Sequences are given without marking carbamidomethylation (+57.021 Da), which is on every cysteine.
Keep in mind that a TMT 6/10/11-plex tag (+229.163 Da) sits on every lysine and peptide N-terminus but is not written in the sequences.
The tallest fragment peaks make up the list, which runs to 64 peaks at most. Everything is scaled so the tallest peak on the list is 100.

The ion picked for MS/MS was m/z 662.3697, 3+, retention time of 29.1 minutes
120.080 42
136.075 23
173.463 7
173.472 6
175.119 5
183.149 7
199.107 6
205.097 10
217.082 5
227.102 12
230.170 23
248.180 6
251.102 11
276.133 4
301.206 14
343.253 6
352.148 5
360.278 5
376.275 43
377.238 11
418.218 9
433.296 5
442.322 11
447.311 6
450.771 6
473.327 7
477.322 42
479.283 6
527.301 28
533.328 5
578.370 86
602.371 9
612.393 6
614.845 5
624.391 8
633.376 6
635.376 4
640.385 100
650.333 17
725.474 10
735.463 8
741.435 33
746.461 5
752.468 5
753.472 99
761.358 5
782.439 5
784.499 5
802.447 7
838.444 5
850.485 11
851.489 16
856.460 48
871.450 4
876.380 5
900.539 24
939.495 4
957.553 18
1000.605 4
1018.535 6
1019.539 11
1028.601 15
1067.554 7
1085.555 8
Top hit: APELIFGATN[+0.9840]YTTK
P(correct): 99%
Close rivals: none
Theoretical neutral mass: 1984.0923 Da | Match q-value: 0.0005 | From protein: Glycogen synthase kinase 3-like protein (CTHT_0061960, G0SE04) | Protein positions: 203-216 | Protein's organism: Chaetomium thermophilum | Precursor neutral mass: 1984.087 Da
Peak identities: 120.080 imm(F) | 136.075 imm(Y) | 199.107 int(PE-28) | 205.097 int(FG) | 217.082 int(TN[+0.9840]) | 227.102 int(PE) | 230.170 tag ion | 276.133 int(FGA) | 301.206 b1 | 376.275 y1 | 477.322 y2 | 527.301 b3 | 578.370 y3 | 612.393 a4 | 640.385 b4 | 725.474 a5 | 735.463 b5-18 | 741.435 y4 | 753.472 b5 | 838.444 y5-18 | 856.460 y5 | 900.539 b6 | 939.495 y6-18 | 957.553 b7 | 1000.605 a8 | 1028.601 b8 | 1067.554 y8-18 | 1085.555 y8

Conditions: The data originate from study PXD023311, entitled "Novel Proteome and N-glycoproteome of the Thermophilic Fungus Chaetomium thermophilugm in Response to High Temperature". This one is from Thermochaetoides thermophila. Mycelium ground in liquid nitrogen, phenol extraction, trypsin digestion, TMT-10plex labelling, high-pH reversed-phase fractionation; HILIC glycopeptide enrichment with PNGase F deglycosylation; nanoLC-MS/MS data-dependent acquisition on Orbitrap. Sample conditions: strain: CGMCC 3.17990; material: mycelium; medium: CCM medium; time: 3 days growth; temperature: 30, 50 and 55 °C mixed in one TMT set; fraction: 6. The peptides result from digestion with trypsin. Recorded with HCD fragmentation (instrument: Q Exactive Plus).